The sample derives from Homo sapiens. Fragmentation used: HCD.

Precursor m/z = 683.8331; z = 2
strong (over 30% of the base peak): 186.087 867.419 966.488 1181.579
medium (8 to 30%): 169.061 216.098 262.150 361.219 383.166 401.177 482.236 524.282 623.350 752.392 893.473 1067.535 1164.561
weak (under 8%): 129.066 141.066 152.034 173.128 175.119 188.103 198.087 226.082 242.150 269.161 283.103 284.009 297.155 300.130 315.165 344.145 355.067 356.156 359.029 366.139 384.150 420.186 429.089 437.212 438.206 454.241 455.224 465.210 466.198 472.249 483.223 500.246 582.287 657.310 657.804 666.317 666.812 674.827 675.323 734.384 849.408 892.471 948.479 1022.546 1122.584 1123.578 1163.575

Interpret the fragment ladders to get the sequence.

Given a precursor m/z of 683.8331 and a charge of 2+, the neutral mass equals 1365.652 Da.

y ladder, starting at 19.018 for water plus a proton, read from the C-terminus:
y1 175.119: +156.101 = R
y2 262.150: +87.031 = S
y3 361.219: +99.069 = V
y4 524.282: +163.063 = Y
y5 623.350: +99.068 = V
y6 752.392: +129.042 = E
y7 867.419: +115.027 = D
y8 966.488: +99.069 = V
y9 1067.535: +101.047 = T
y10 1181.579: +114.044 = N
The whole peptide (MH+) lies 185.08 above the last y ion, matching possibly A + N, or G + Q (order not shown)

b ions: N-terminus first, starting mass one proton (1.007):
b2 186.087: +185.080 = possibly A + N, or G + Q (order not shown)
b3 300.130: +114.043 = N
b4 401.177: +101.047 = T
b5 500.246: +99.069 = V

Reading, N- to C-terminus: [185.080 Da]NTVDEVYVSR (unresolved stretches are given as masses).

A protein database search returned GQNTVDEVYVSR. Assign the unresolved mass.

The gap of 185.080 is GQ, calculated 185.080.
Total: 1365.652 Da calculated, 1365.652 Da from the precursor.

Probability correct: 99%
Ion assignments: 867.419 [y7], 966.488 [y8], 1181.579 [y10], 186.087 [b2], 524.282 [y4], 752.392 [y6], 1067.535 [y9], 623.350 [y5], 169.061 [b2-17], 262.150 [y2], 216.098 [internal NT], 361.219 [y3], 1164.561 [y10-17], 383.166 [b4-18], 482.236 [b5-18], 401.177 [b4], 283.103 [b3-17], 582.287 [y10-18^2], 300.130 [b3], 175.119 [y1], 1163.575 [y10-18], 675.323 [precursor-17^2], 297.155 [internal NTV-18], 188.103 [internal NT-28], 198.087 [internal NT-18], 483.223 [b5-17], 384.150 [b4-17], 734.384 [y6-18], 674.827 [precursor-18^2], 849.408 [y7-18], 344.145 [internal VDE], 315.165 [internal NTV], 472.249 [a5], 500.246 [b5], 948.479 [y8-18]